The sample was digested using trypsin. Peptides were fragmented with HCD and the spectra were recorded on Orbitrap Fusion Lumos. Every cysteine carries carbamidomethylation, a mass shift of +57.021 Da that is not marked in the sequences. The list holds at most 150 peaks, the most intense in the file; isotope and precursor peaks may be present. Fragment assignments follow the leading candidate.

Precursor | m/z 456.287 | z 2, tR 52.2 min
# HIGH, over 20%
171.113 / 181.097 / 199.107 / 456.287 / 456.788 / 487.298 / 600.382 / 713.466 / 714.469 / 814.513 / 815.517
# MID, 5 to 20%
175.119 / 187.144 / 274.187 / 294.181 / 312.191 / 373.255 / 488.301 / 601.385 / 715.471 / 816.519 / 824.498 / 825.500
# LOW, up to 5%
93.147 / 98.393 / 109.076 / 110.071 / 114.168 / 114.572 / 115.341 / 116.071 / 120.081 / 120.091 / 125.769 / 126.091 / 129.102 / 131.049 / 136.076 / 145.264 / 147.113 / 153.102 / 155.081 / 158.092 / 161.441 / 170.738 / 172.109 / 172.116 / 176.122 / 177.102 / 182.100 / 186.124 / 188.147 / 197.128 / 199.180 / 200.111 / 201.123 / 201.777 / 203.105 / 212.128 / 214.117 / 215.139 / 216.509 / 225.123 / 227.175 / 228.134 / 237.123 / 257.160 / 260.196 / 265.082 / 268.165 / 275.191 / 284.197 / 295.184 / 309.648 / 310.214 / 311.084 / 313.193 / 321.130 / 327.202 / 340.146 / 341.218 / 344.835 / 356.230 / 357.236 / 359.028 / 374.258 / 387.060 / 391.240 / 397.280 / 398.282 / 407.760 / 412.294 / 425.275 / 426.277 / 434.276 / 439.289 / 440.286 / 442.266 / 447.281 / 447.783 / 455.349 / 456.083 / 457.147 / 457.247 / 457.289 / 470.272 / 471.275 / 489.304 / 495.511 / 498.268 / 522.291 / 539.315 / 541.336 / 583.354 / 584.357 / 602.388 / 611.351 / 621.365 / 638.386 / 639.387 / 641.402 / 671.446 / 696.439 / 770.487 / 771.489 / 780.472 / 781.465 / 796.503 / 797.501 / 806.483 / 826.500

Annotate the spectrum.
y1 +R (175.12), y2 +V (274.19), y3 +V (373.26), y4 +N (487.30), y5 +L (600.38), y6 +L (713.47), y6^2 (357.24), y7 +T (814.51), y7^2 (407.76), b2 +PT (199.11), b3 +L (312.19), b4 +L (425.28), b5 +N (539.32), b6 +V (638.39), y1-NH3 (158.09), y2-NH3 (257.16), y3-NH3 (356.23), y4-NH3 (470.27), y5-NH3 (583.35), y6-NH3 (696.44), y7-H2O (796.50), b2-H2O (181.10), b3-H2O (294.18), b5-NH3 (522.29), b6-NH3 (621.37), a2 (171.11), a3 (284.20), a4 (397.28), p-H2O^2 (447.28), p^2 (456.29), int NV-CO (186.12), int TL-CO (187.14), int TL-H2O (197.13), int LL-CO (199.18), int NV (214.12), int TL (215.14), int LL (227.18), int LN (228.13), int LNV (327.20), int LLN (341.22), int LLNV (440.29), int TLLN (442.27), a2 isotope (172.12), y1 isotope (176.12), b2-H2O isotope (182.10), int TL-CO isotope (188.15), b2 isotope (200.11), y2 isotope (275.19), b3-H2O isotope (295.18), b3 isotope (313.19), y3 isotope (374.26), a4 isotope (398.28), b4 isotope (426.28), p-H2O^2 isotope (447.78), p^2 isotope (456.79), p^2 2nd isotope (457.29), y4-NH3 isotope (471.28), y4 isotope (488.30), y4 2nd isotope (489.30), y5-NH3 isotope (584.36), y5 isotope (601.39), y5 2nd isotope (602.39), b6 isotope (639.39), y6 isotope (714.47), y6 2nd isotope (715.47), y7-H2O isotope (797.50), y7 isotope (815.52), y7 2nd isotope (816.52)

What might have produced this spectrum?
PTLLNVVR
Estimated probability: 99%

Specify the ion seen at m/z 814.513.
It is y7 at m/z 814.513: the last 7 residues (TLLNVVR), charge 1+.

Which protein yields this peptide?
ABC transporter G family member 36 (ABCG36, Q9XIE2), residues 157 to 164; the same sequence is also encoded elsewhere (other genes: 1).

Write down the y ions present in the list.
y1, y2, y3, y4, y5, y6 and y7.